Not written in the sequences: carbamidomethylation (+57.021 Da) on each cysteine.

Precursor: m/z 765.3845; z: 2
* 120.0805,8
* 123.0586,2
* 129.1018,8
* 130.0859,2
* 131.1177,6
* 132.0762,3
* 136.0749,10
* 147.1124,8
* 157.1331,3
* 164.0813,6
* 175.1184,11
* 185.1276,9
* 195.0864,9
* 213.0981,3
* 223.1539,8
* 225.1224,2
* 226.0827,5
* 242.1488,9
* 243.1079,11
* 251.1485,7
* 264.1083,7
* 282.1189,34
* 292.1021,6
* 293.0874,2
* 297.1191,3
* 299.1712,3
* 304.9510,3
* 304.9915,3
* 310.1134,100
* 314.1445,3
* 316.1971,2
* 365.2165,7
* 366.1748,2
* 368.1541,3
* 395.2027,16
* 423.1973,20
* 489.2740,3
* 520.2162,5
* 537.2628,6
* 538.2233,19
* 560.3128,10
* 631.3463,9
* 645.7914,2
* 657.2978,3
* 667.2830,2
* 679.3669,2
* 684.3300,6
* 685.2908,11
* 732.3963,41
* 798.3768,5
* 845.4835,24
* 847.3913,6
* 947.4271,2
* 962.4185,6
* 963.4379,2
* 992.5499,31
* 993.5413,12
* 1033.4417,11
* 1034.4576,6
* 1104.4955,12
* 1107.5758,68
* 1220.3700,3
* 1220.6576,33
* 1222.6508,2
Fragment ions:
175.1184  y1
489.2740  y4
560.3128  y5
631.3463  y6
732.3963  y7
845.4835  y8
992.5499  y9
1107.5758  y10
1220.6576  y11
679.3669  y12++
310.1134  b3
423.1973  b4
538.2233  b5
685.2908  b6
798.3768  b7
292.1021  b3-H2O
293.0874  b3-NH3
520.2162  b5-H2O
667.2830  b6-H2O
282.1189  a3
395.2027  a4
657.2978  a6
195.0864  int(GH)
223.1539  int(HI-CO)
251.1485  int(HI)
366.1748  int(HID)
120.0805  F immonium
Peptide call: N[Deamidated]GHIDFITAASNLR
Conf.: confident
Chemical formula: C66H104N20O22
Calculated monoisotopic mass: 1528.7634 Da
Error: -5.9 ppm
Explained intensity: 71%
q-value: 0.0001
Protein: Ubiquitin-like modifier-activating enzyme 6 (Uba6, Q8C7R4)
Species: Mus musculus
Precursor neutral mass: 1528.754 Da
Order taken from the database: N1-G2, S11-L13

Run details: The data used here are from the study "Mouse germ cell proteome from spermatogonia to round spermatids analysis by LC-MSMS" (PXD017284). Sampled organism(s): Mus musculus. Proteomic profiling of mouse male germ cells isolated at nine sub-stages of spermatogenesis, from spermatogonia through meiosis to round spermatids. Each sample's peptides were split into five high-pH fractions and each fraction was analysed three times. Recorded for this sample: material: male germ cells; fraction: fraction 3. Proteins were digested with trypsin. Peptides were fragmented with HCD and the spectra were recorded on Q Exactive HF.